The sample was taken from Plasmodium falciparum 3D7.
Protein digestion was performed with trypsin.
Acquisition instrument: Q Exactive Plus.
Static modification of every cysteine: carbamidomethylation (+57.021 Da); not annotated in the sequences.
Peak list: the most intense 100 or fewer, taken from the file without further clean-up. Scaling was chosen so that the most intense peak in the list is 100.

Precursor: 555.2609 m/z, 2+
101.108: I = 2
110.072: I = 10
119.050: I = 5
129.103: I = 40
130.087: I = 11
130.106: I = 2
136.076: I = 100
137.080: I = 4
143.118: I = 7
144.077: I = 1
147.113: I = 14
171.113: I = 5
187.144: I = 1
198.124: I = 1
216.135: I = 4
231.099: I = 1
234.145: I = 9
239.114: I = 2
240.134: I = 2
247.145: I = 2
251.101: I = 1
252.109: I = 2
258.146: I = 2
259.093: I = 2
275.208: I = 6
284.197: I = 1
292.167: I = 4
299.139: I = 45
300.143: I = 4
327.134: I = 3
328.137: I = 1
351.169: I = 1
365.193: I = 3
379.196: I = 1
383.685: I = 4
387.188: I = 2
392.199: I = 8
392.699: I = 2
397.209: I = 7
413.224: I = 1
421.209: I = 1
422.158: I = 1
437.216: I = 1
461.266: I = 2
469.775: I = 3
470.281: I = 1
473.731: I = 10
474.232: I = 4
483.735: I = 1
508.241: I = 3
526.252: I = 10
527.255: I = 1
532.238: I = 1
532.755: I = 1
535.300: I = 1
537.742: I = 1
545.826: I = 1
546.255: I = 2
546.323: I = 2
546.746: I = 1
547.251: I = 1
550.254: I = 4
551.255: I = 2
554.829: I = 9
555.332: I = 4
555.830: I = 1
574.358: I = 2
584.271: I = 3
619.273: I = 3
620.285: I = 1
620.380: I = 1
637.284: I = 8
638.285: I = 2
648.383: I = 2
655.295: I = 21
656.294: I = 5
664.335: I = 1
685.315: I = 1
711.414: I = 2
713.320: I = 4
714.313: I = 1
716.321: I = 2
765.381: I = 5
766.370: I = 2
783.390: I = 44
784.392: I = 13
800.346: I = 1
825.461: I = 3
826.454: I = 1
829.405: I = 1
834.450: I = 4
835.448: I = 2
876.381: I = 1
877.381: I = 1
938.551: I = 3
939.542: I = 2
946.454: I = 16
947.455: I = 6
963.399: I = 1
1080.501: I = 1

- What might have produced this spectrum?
  YYKEEYSK
Confidence: near certain, 99%

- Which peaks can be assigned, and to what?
  101.108 immonium K; 129.103 y1-H2O+; 130.087 y1-NH3+; 130.106 y1-H2O+ 13C; 136.076 immonium Y; 137.080 immonium Y 13C; 147.113 y1+; 216.135 y2-H2O+; 231.099 internal EE-CO; 234.145 y2+; 240.134 internal KE-H2O; 251.101 internal YS; 258.146 internal KE; 259.093 internal EE; 292.167 internal YK; 299.139 a2+; 300.143 a2+ 13C; 327.134 b2+; 328.137 b2+ 13C; 379.196 y3-H2O+; 383.685 y6-NH3++; 387.188 internal KEE; 392.199 y6++; 392.699 y6++ 13C; 397.209 y3+; 421.209 internal YKE; 422.158 internal EEY; 437.216 b3-H2O+; 473.731 y7++; 474.232 y7++ 13C; 508.241 y4-H2O+; 526.252 y4+; 527.255 y4+ 13C; 546.255 precursor-H2O++; 546.746 precursor-NH3++; 547.251 precursor-NH3++ 13C; 550.254 internal YKEE; 551.255 internal YKEE 13C; 584.271 b4+; 637.284 y5-H2O+; 638.285 y5-H2O+ 13C; 655.295 y5+; 656.294 y5+ 13C; 713.320 b5+; 765.381 y6-H2O+; 766.370 y6-NH3+; 783.390 y6+; 784.392 y6+ 13C; 876.381 b6+; 877.381 b6+ 13C; 946.454 y7+; 947.455 y7+ 13C

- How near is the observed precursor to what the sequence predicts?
  By calculation the m/z is 555.2611, which means an error of -0.4 ppm.